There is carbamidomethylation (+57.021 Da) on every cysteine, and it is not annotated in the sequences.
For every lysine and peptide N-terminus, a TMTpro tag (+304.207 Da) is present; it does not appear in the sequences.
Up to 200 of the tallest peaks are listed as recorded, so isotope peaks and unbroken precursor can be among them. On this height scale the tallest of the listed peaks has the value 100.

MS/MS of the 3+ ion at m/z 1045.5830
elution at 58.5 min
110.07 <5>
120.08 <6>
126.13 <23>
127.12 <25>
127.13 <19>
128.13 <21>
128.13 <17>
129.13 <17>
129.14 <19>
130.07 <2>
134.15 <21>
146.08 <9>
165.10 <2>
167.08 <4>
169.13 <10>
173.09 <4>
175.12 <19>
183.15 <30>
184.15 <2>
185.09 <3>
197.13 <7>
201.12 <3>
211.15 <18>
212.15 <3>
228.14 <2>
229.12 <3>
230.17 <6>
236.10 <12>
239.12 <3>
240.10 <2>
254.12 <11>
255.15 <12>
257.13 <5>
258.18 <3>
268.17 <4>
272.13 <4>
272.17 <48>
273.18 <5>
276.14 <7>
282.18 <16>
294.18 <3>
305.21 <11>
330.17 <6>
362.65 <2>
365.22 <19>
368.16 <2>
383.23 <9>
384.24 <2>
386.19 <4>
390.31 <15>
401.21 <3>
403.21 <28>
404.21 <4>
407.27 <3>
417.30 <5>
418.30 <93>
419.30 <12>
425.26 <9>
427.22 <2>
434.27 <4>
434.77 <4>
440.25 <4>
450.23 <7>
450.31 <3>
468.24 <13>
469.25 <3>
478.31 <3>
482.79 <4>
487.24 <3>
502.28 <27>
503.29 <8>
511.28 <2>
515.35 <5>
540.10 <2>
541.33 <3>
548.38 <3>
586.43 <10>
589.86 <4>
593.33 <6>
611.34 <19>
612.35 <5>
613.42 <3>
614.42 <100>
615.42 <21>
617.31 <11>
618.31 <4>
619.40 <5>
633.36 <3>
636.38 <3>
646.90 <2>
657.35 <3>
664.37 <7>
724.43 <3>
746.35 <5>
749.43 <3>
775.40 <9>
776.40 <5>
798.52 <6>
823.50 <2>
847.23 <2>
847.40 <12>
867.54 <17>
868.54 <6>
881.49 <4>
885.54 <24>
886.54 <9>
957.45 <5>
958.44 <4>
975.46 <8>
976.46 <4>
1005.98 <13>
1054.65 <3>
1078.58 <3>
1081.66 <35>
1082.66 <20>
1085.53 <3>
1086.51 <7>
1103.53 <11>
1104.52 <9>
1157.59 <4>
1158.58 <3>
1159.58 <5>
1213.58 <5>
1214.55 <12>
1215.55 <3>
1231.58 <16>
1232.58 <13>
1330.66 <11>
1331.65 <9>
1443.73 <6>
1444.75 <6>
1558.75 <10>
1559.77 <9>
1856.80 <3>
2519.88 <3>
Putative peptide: IPVPSSPVPIATIDLVQQQTEDVMPR
Est. probability: 0.99
Close rivals: -
Monoisotopic mass: 3133.7018 Da; Precursor error: +8.1 ppm; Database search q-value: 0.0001; Organism: Mus musculus; Observed mass: 3133.727 Da
Fragment assignments: y1 (175.12) | y2 (272.17) | y3 (403.21) | y4 (502.28) | y5 (617.31) | y6 (746.35) | y7 (847.40) | y8 (975.46) | y10 (1231.58) | y12 (1443.73) | y13 (1558.75) | b1 (418.30) | b2 (515.35) | b3 (614.42) | b6 (885.54) | b8 (1081.66) | y2-NH3 (255.15) | y3-NH3 (386.19) | y8-H2O (957.45) | y8-NH3 (958.44) | y10-H2O (1213.58) | y10-NH3 (1214.55) | b6-H2O (867.54) | a1 (390.31) | a3 (586.43) | int(PS-H2O) (167.08) | int(PV-CO) (169.13) | int(AT) (173.09) | int(PI-CO) (183.15) | int(PS) (185.09) | int(PV) (197.13) | int(ID-CO) (201.12) | int(PI) (211.15) | int(VQ) (228.14) | int(ID) (229.12) | int(QQ) (257.13) | int(PIA) (282.18) | int(PVP) (294.18) | int(TID) (330.17) | int(PIAT) (383.23) | int(ATID) (401.21) | int(PVPI) (407.27) | int(PVPSS) (468.24) | int(PVPIA) (478.31) | int(PIATID) (611.34) | tag ion (305.21) | reporter ion (126.13) | reporter ion (127.12) | reporter ion (127.13) | reporter ion (128.13) | reporter ion (128.13) | reporter ion (129.13) | reporter ion (129.14) | reporter ion (134.15) | int(PI-CO) isotope (184.15) | y2 isotope (273.18) | int(PIAT) isotope (384.24) | y3 isotope (404.21) | b1 isotope (419.30) | int(PVPSS) isotope (469.25) | int(PIATID) isotope (612.35) | b3 isotope (615.42) | y5 isotope (618.31) | b6-H2O isotope (868.54) | b6 isotope (886.54) | y8 isotope (976.46) | b8 isotope (1082.66) | y10-NH3 isotope (1215.55) | y10 isotope (1232.58)

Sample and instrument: Organism(s): Mus musculus. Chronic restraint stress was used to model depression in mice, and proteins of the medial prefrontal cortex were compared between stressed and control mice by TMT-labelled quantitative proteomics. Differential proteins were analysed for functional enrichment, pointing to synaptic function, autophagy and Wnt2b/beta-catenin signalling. Sample details: material: medial prefrontal cortex. The proteins underwent trypsin digestion. What were the spectra measured on? Orbitrap Fusion Lumos.